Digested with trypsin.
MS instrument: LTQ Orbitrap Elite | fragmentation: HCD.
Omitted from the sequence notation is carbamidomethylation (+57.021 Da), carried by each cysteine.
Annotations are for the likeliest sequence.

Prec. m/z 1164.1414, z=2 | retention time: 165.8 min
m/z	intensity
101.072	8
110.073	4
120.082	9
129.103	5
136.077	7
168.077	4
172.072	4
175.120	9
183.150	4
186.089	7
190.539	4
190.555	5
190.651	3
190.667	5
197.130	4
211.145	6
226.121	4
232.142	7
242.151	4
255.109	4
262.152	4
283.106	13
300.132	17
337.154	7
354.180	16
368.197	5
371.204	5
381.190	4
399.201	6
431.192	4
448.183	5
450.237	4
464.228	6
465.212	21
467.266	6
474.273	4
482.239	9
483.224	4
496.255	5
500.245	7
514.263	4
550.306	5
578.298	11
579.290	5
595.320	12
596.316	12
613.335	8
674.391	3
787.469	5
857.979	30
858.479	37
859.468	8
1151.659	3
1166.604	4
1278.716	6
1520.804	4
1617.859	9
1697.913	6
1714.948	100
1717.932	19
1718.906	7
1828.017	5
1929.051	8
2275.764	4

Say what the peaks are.
101.07 is a_1, 136.08 is Imm-Y, 168.08 is b_2-H2O, 172.07 is internal GN, 175.12 is y_1, 183.15 is internal LP-CO, 186.09 is b_2, 211.15 is internal LP, 232.14 is y_2, 242.15 is internal QL, 283.11 is b_3-NH3, 300.13 is b_3, 371.20 is a_4, 381.19 is b_4-H2O, 399.20 is b_4, 474.27 is y_4, 482.24 is b_5-H2O, 483.22 is b_5-NH3, 500.25 is b_5, 595.32 is b_6-H2O, 596.32 is b_6-NH3, 613.34 is b_6, 674.39 is y_6, 787.47 is y_7, 857.98 is y_15²⁺, 858.48 is y_15²⁺ 13C, 1278.72 is y_11, 1697.91 is y_15-NH3, 1714.95 is y_15, 1828.02 is y_16

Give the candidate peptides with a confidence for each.
QGNVTLPPLEQLSYISLLEGR
How sure: 0.99

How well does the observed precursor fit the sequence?
Referenced to the computed m/z of 1164.1339, the error is +6.4 ppm.

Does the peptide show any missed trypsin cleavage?
No, none.

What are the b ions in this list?
b2, b3, b4, b5 and b6.